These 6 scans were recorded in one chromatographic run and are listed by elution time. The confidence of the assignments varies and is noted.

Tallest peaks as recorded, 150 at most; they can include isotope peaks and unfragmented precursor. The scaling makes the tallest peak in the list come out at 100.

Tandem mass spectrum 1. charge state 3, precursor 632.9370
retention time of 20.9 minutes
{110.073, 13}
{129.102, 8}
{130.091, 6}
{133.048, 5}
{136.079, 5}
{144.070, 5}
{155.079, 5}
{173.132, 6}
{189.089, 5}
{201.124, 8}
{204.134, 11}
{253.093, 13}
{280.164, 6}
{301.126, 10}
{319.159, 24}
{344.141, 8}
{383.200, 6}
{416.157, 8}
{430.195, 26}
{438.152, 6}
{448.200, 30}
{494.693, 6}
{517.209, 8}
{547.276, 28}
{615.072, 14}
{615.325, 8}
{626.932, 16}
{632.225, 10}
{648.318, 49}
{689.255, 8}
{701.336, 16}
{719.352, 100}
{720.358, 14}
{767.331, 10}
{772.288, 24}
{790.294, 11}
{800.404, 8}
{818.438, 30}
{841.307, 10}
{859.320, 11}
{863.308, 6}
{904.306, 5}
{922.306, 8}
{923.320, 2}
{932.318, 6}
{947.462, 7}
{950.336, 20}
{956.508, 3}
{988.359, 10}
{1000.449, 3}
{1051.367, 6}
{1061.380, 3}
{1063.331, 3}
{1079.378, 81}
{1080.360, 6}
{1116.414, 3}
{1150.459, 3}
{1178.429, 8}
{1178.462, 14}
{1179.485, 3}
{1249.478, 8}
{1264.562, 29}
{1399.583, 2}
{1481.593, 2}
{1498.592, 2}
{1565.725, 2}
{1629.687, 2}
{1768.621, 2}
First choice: DTYHDGTC[Carbamidomethyl]EVATVEDGK - high, 99%
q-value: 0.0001
Measured neutral mass: 1895.789 Da
Order not shown by the fragments: D1-H4, D5-G6, G16-K17
Explained peaks: y2 +GK (204.134), y3 +D (319.159), y4 +E (448.200), y5 +V (547.276), y6 +T (648.318), y7 +A (719.352), y8 +V (818.438), y9 +E (947.462), b4 (517.209), b6 +DG (689.255), b7 +T (790.294), b8 +C[Carbamidomethyl] (950.336), b9 +E (1079.378), b10 +V (1178.429), b11 +A (1249.478), y1-H2O (129.102), y4-H2O (430.195), y7-H2O (701.336), y8-H2O (800.404), b7-H2O (772.288), b8-H2O (932.318), b9-H2O (1061.380), a2 (189.089), parent-H2O^3+ (626.932), internal TV (201.124), internal HD (253.093), internal YHD (416.157), imm H (110.073), y7 M+1 (720.358)

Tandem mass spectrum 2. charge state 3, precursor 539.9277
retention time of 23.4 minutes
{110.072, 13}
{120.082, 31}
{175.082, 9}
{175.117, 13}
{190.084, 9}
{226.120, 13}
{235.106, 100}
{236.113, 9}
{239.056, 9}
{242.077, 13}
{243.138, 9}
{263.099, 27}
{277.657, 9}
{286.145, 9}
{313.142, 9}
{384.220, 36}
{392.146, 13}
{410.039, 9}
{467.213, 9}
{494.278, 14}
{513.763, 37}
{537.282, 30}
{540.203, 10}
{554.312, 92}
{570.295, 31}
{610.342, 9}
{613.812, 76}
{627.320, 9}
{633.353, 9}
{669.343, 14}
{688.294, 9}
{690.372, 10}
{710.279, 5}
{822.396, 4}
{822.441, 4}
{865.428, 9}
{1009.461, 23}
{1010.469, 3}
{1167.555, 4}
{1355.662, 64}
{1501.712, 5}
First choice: DFESLGSDGRPGPQR - high, 99%
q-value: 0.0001
Protein: RNA-binding protein Y14 (Y14, F4I9J7)
Measured neutral mass: 1616.761 Da
Order not shown by the fragments: D1-F2, G6-D8, G9-R10, P11-Q14
Explained peaks: y1 +R (175.117), y5 (554.312), y5^2+ (277.657), y7^2+ +GR (384.220), y10^2+ +GSD (513.763), y11^2+ +L (570.295), y12^2+ +S (613.812), y13 +E (1355.662), b2 +DF (263.099), b3 +E (392.146), y5-NH3 (537.282), y8-NH3 (865.428), y10-NH3 (1009.461), y13-H2O^2+ (669.343), a2 (235.106), internal PQ (226.120), imm F (120.082), y10-NH3 M+1 (1010.469)

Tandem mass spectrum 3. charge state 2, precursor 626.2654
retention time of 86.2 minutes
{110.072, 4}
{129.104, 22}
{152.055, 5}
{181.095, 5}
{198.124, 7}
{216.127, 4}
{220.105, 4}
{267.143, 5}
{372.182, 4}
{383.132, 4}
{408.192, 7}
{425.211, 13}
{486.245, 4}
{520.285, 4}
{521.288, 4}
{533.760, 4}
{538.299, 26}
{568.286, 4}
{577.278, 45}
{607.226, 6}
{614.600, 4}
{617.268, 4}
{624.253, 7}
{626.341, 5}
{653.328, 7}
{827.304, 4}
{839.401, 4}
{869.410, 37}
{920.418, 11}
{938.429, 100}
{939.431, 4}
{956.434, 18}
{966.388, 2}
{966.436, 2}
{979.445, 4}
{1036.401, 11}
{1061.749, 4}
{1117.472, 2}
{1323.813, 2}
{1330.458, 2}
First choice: S[Phospho]KSSEDIYSR - low, 60%; SKS[Phospho]SEDIYSR - low, 40%
The fragments leave the site open.
Measured neutral mass: 1250.516 Da
Explained peaks (best match): y3 +YSR (425.211), y4 +I (538.299), y5 +D (653.328), y7 +SE (869.410), y8 +S (956.434), b3 +S[Phospho]KS (383.132), b7 (827.304), y3-NH3 (408.192), y4-H2O (520.285), y8-H2O (938.429), y9-H2O^2+ (533.760), b2-H3PO4 (198.124), b4-H3PO4 (372.182), b9-H3PO4 (979.445), parent-H3PO4^2+ (577.278), parent-H2O^2+ (617.268), y8-H2O M+1 (939.431)

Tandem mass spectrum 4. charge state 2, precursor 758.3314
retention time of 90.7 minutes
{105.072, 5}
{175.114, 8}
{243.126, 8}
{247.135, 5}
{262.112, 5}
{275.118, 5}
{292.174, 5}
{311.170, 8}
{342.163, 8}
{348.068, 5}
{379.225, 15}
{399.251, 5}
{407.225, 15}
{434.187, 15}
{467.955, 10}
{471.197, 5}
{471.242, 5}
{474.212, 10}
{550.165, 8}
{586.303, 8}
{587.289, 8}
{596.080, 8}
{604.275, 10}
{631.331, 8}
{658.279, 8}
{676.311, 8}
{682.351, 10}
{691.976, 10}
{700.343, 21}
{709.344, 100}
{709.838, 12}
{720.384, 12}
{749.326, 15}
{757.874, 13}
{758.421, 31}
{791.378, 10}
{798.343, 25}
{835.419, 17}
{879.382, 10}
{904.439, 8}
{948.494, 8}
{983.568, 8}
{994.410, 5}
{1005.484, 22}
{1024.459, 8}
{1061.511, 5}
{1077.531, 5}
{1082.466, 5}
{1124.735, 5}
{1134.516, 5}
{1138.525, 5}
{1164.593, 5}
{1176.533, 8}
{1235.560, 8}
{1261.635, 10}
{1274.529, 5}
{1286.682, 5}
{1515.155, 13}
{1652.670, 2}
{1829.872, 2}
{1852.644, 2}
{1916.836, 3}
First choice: SS[Phospho]PSELDVVDPYK - low, 50%; S[Phospho]SPSELDVVDPYK - low, 45%
The fragments leave the site open.
Measured neutral mass: 1514.648 Da
Explained peaks (best match): y3 +PYK (407.225), y6 +VVD (720.384), y7 +D (835.419), y8 +L (948.494), y9 +E (1077.531), y10 +S (1164.593), y11 +P (1261.635), y11^2+ (631.331), b9 (994.410), b5-H2O (550.165), parent-H3PO4^2+ (709.344), parent-H2O^2+ (749.326)

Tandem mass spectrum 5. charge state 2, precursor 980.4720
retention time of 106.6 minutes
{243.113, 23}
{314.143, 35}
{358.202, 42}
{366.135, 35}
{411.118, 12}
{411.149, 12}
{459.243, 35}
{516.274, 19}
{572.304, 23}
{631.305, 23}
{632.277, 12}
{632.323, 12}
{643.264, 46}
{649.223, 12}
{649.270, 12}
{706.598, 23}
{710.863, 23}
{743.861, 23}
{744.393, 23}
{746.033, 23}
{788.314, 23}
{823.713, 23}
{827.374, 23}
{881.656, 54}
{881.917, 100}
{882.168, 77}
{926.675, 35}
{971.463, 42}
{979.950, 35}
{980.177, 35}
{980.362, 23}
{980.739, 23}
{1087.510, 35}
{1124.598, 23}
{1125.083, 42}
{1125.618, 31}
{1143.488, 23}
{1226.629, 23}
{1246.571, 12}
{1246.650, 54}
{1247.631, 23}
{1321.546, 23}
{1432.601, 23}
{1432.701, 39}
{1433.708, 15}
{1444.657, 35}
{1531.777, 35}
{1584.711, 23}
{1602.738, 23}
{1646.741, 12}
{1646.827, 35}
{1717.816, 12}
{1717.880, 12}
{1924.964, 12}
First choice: NQADVDALM[Oxidation]LELDGTPNK - high, 99%
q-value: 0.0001
Measured neutral mass: 1958.929 Da
Order not shown by the fragments: N1-Q2, M9-L10, G14-T15, P16-K18
Explained peaks: y3 +PNK (358.202), y5 +GT (516.274), y6 +D (631.305), y7 +L (744.393), y11 (1246.650), y13 +DA (1432.701), y14 +V (1531.777), y15 +D (1646.827), y16 +A (1717.816), b2 +NQ (243.113), b3 +A (314.143), b6 +DVD (643.264), b8 +AL (827.374), b10 +M[Oxidation]L (1087.510), b13 +ELD (1444.657), b15 +GT (1602.738), b15-H2O (1584.711), parent-H2O^2+ (971.463), y13 M+1 (1433.708)

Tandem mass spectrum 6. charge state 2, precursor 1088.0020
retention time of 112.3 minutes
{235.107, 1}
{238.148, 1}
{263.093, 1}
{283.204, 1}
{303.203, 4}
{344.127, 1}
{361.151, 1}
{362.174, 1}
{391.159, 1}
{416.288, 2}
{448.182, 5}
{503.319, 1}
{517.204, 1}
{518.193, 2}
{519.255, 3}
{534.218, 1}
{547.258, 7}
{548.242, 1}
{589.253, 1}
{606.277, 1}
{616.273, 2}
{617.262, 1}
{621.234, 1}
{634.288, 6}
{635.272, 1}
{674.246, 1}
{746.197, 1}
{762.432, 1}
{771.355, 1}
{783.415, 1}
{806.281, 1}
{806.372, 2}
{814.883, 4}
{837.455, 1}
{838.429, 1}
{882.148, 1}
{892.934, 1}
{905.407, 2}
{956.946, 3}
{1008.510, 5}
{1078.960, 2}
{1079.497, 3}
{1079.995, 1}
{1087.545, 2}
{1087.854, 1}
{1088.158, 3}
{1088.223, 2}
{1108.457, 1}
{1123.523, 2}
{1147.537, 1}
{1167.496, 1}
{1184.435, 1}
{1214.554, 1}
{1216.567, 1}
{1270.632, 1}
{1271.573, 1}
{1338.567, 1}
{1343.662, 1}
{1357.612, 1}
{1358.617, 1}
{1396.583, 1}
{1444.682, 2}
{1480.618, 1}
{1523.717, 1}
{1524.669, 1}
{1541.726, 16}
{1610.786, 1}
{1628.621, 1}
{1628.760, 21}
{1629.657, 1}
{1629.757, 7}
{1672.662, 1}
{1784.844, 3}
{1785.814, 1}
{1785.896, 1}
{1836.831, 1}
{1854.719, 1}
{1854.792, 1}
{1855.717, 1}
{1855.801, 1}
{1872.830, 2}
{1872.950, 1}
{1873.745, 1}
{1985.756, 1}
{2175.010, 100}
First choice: DFQGVSPSSFDGNGNYSIGVK - high, 99%
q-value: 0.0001
Protein: Large ribosomal subunit protein uL5c (RPL5, O04603)
Measured neutral mass: 2173.989 Da
Order not shown by the fragments: D1-F2, G12-N13, G14-Y16, G19-K21
Explained peaks: y3 +GVK (303.203), y4 +I (416.288), y5 +S (503.319), y8 +GNY (837.455), y10 +GN (1008.510), y11 +D (1123.523), y12 +F (1270.632), y13 +S (1357.612), y14 +S (1444.682), y15 +P (1541.726), y15^2+ (771.355), y16 +S (1628.760), y16^2+ (814.883), y18 +GV (1784.844), y18^2+ (892.934), y19^2+ +Q (956.946), b3 +DFQ (391.159), b4 +G (448.182), b5 +V (547.258), b6 +S (634.288), b9 +PSS (905.407), b11 +FD (1167.496), b13 +GN (1338.567), b16 +GNY (1672.662), b18 +SI (1872.830), y15-H2O (1523.717), y15-NH3 (1524.669), y16-NH3^2+ (806.372), b6-H2O (616.273), b6-NH3 (617.262), b18-H2O (1854.792), a2 (235.107), a5 (519.255), parent-NH3^2+ (1079.497), parent (2175.010), internal PSSFD (534.218), parent-NH3^2+ M+1 (1079.995), y13 M+1 (1358.617), y16 M+1 (1629.757), b18-H2O M+1 (1855.801)

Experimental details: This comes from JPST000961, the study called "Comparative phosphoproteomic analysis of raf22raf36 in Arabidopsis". Organism of origin: Arabidopsis thaliana. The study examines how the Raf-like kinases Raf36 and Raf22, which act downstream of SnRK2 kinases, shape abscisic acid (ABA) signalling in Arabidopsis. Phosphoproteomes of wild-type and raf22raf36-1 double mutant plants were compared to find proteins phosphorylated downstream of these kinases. Phosphopeptide-enriched protein digests from Arabidopsis plants analysed by LC-MS/MS on a TripleTOF 5600. The protease here was trypsin. Instrument for these spectra: TripleTOF 5600.